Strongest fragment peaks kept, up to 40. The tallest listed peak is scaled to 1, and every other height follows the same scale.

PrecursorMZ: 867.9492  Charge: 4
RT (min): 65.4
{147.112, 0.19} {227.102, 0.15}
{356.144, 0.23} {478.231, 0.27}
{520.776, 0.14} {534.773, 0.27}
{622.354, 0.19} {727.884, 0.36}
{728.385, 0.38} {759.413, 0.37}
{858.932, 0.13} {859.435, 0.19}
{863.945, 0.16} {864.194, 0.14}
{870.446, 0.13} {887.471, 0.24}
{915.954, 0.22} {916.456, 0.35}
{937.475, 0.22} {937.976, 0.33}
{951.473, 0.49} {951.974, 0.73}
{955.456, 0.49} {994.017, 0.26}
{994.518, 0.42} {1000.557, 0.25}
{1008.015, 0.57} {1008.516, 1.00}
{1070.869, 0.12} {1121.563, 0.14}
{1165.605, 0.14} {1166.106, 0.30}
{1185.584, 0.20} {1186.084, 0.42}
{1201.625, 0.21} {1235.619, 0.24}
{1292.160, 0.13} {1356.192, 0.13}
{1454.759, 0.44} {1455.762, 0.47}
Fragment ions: no assignments
Candidate peptides: none found
Precursor neutral mass: 3467.768 Da

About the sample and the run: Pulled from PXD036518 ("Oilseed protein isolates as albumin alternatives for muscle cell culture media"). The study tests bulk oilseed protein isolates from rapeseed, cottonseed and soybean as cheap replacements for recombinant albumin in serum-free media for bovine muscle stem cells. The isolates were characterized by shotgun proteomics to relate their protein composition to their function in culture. Conditions of this sample: organism: Glycine max; material: soybean protein isolate; extract: alkaline extraction, acid precipitation, soluble at pH 7.2, ultrafiltration 3 kDa. Digestion: trypsin. Fragmentation by HCD; spectra measured on Orbitrap Exploris 480.